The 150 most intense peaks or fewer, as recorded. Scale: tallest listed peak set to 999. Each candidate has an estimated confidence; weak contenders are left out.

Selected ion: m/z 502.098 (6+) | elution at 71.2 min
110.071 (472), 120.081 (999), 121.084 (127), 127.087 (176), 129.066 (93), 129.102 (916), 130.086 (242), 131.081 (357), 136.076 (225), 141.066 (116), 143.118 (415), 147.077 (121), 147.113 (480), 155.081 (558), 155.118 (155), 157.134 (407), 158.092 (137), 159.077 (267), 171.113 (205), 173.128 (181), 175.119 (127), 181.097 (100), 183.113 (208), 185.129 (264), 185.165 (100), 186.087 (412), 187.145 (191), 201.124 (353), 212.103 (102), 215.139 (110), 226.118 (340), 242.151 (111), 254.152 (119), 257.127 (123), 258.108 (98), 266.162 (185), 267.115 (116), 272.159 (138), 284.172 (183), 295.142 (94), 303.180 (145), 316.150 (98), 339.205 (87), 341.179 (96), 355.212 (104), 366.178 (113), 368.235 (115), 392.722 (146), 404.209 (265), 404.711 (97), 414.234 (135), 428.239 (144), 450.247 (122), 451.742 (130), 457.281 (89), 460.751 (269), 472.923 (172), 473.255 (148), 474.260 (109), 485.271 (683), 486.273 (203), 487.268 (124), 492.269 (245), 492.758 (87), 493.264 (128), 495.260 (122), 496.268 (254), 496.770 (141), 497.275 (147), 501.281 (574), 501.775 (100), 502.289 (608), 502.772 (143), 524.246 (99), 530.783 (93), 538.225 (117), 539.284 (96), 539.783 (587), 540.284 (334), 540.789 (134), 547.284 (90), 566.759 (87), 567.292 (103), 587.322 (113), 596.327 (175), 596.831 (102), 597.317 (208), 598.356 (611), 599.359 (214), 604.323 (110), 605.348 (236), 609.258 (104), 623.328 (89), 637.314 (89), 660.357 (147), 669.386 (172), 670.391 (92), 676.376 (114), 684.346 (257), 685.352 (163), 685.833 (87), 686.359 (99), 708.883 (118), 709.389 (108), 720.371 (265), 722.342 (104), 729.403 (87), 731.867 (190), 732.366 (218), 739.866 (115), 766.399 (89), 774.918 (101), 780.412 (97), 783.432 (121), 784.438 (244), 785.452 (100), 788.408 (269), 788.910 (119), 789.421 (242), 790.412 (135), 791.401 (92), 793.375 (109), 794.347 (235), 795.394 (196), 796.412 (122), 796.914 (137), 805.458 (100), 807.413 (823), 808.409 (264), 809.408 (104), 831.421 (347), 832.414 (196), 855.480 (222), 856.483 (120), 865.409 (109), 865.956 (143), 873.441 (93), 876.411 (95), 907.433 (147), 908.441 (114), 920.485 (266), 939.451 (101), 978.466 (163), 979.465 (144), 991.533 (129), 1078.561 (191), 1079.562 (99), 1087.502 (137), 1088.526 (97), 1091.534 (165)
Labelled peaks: no ion series assigned
Proposed peptide: unassigned
Neutral mass: 3006.544 Da

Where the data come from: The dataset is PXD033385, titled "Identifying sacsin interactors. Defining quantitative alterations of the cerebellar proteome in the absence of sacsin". Organisms in this study: Homo sapiens and Mus musculus. Recorded for this sample: strain: C57BL/6; material: cerebellum; genotype: Sacs knockout; extract: whole tissue lysate (8 M urea); method: Orbitrap Exploris 480. The protease used was trypsin. Precursor fragmentation: HCD.